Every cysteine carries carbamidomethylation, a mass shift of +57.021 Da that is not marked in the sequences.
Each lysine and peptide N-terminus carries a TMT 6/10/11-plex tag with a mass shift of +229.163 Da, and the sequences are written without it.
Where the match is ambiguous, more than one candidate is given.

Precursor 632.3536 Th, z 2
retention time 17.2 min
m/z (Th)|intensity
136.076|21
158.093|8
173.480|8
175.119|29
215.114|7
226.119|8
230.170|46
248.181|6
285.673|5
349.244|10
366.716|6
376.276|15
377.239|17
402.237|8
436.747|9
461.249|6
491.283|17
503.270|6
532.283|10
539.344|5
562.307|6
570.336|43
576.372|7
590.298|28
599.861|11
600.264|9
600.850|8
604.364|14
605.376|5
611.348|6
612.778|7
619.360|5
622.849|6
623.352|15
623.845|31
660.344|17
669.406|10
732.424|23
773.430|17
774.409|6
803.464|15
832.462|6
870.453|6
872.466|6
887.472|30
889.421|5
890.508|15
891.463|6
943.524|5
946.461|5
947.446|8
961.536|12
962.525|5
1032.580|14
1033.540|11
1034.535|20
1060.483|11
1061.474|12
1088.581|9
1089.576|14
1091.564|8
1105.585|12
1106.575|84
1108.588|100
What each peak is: 175.12 (y1 +R); 461.25 (y5); 532.28 (y6 +A); 660.34 (y7 +Q); 773.43 (y8 +L); 887.47 (y9 +N); 377.24 (b1 +F); 491.28 (b2 +N); 604.36 (b3 +L); 732.42 (b4 +Q); 803.46 (b5 +A); 890.51 (b6 +S); 961.54 (b7 +A); 1032.58 (b8 +A); 1089.58 (b9 +G); 158.09 (y1-NH3); 215.11 (y2-NH3); 870.45 (y9-NH3); 943.52 (b7-H2O); 349.24 (a1); 576.37 (a3); 623.35 (precursor-H2O 2+); 623.85 (precursor-NH3 2+); 230.17 (cleaved tag)
Peptide call: FNLQASAAGR
Chance of being right: 99%
Precursor error: -0.6 ppm; Explained intensity: 41%; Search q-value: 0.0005; Source protein: Bardet-Biedl syndrome 2 protein homolog (CHLRE_06g257250v5, A0A2K3DMF6); Protein positions: 502-511; Order taken from the database: none

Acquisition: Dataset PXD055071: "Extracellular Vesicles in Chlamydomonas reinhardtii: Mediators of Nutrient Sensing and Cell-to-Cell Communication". Sample species: Chlamydomonas reinhardtii. Cells grown in TAP or nitrogen-free TAP under continuous light at 25 °C; extracellular vesicles isolated from culture medium and proteins analysed by LC-MS/MS on an Orbitrap Fusion. Experimental condition: material: extracellular vesicles from culture medium. Protease: trypsin. Tandem mass spectra were obtained on Orbitrap Fusion by means of HCD fragmentation.